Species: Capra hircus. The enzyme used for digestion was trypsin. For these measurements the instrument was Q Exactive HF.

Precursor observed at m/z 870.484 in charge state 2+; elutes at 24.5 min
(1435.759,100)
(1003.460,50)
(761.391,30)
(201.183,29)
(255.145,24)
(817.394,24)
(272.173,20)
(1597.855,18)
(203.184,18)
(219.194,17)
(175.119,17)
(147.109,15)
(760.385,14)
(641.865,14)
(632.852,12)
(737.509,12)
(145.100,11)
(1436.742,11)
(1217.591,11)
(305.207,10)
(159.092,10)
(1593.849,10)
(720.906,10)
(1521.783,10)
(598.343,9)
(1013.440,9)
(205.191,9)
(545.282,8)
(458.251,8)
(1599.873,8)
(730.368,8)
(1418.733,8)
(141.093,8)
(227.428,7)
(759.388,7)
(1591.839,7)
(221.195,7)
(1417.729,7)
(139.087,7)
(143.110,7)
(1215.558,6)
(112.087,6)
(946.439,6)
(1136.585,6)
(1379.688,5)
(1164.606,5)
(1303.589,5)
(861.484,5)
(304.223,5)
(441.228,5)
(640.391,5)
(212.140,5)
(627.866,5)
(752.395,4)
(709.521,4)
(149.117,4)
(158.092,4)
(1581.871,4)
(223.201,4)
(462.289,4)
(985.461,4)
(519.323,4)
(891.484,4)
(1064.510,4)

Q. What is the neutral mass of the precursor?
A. 1738.953 Da; that is (m/z − 1.00728) times 2.

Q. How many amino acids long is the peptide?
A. 10 residues in total.

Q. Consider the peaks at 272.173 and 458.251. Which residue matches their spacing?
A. Observed difference: 186.078. Matching residue: tryptophan (W). Residue mass: 186.079.

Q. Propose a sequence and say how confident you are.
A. [iTRAQ8plex]-K[iTRAQ8plex]GESGQSWPR
Probability correct: 99%

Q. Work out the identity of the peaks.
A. 112.09 = imm. R-NH3; 158.09 = y1-NH3; 159.09 = imm. W; 175.12 = y1; 255.15 = y2-NH3; 272.17 = y2; 441.23 = y3-NH3; 458.25 = y3; 545.28 = y4; 598.34 = b6²⁺; 632.85 = b7-H2O²⁺; 641.87 = b7²⁺; 709.52 = a1; 730.37 = y6; 737.51 = b1; 817.39 = y7; 861.48 = prec-H2O²⁺; 946.44 = y8; 985.46 = y9-H2O; 1003.46 = y9

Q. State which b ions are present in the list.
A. b1, b6 and b7.

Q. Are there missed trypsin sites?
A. 1, namely after K1.

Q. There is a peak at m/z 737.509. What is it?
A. m/z 737.509, ion b1, the first residue (K), charge 1+.